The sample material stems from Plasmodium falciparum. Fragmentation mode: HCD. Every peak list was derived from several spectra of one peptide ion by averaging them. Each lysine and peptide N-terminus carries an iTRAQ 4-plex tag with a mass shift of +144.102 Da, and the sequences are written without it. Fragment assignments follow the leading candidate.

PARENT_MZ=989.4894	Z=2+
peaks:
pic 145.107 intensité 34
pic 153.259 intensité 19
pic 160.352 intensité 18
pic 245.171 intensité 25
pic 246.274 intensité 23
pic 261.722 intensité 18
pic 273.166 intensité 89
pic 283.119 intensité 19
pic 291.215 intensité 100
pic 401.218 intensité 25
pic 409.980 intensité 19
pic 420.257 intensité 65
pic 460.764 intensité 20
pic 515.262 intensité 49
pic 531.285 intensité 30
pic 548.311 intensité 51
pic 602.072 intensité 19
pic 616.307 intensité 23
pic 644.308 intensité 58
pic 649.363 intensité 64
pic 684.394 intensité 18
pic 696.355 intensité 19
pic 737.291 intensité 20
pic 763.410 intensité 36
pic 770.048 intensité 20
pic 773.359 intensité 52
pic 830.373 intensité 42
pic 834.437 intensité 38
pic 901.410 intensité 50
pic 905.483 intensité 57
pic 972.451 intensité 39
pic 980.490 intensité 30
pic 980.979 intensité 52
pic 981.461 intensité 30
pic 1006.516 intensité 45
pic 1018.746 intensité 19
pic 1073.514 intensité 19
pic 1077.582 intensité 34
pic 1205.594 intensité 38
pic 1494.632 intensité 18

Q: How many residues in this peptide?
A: 16 residues in total.

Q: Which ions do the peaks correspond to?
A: y1+ +K = 291.215 | y2+ +E = 420.257 | y3+ +Q = 548.311 | y4+ +T = 649.363 | y5+ +N = 763.410 | y6+ +A = 834.437 | y7+ +A = 905.483 | y8+ +T = 1006.516 | y9+ +A = 1077.582 | y11+ +GA = 1205.594 | b1+ +Q = 273.166 | b2+ +Q = 401.218 | b3+ +N = 515.262 | b4+ +E = 644.308 | b5+ +E = 773.359 | b6+ +G = 830.373 | b7+ +A = 901.410 | b8+ +A = 972.451 | b9+ +T = 1073.514 | y3-NH3+ = 531.285 | a1+ = 245.171 | a4+ = 616.307 | parent-H2O++ = 980.490 | parent-NH3++ = 980.979 | intact tag = 145.107

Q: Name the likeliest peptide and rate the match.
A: QQNEEGAATAANTQEK
Probability correct: 0.99

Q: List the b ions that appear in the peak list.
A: b1, b2, b3, b4, b5, b6, b7, b8 and b9.